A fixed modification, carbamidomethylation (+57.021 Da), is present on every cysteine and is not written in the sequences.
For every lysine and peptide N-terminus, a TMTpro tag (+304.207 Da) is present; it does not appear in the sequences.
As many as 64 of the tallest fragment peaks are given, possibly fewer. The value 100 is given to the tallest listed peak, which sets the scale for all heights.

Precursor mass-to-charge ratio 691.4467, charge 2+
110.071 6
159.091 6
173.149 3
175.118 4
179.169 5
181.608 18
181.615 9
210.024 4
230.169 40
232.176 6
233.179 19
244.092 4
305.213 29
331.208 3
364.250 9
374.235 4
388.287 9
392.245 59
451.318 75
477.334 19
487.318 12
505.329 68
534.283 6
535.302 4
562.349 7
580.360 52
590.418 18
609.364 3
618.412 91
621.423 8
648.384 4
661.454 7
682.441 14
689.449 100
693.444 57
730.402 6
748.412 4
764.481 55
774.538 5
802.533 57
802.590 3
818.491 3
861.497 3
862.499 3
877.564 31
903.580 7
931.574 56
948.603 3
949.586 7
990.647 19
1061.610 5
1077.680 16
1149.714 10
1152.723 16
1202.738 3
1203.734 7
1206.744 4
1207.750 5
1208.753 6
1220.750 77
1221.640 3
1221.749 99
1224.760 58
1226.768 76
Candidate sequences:
- SLLALEK: 90%
- SILALEK: 5%
Calculated monoisotopic mass: 1380.8837 Da
Mass error: -3.5 ppm
Measured neutral mass: 1380.879 Da
Identified fragments, assuming the first: {"whole tag": 305.21, "a1": 364.25, "y4-NH3²⁺": 374.24, "b1": 392.25, "y1": 451.32, "a2": 477.33, "b2-H2O": 487.32, "b2": 505.33, "y2-H2O": 562.35, "y2": 580.36, "a3": 590.42, "b3": 618.41, "a4": 661.45, "precursor-H2O²⁺": 682.44, "b4": 689.45, "y3": 693.44, "y4": 764.48, "a5": 774.54, "b5": 802.53, "y5": 877.56, "a6": 903.58, "b6": 931.57, "y6": 990.65}

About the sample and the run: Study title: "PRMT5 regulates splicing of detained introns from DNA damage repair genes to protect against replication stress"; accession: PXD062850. The sample was taken from Homo sapiens. Experimental condition: material: Merkel cell carcinoma cells. Proteins were proteolysed with trypsin. Acquisition: HCD on Orbitrap Eclipse.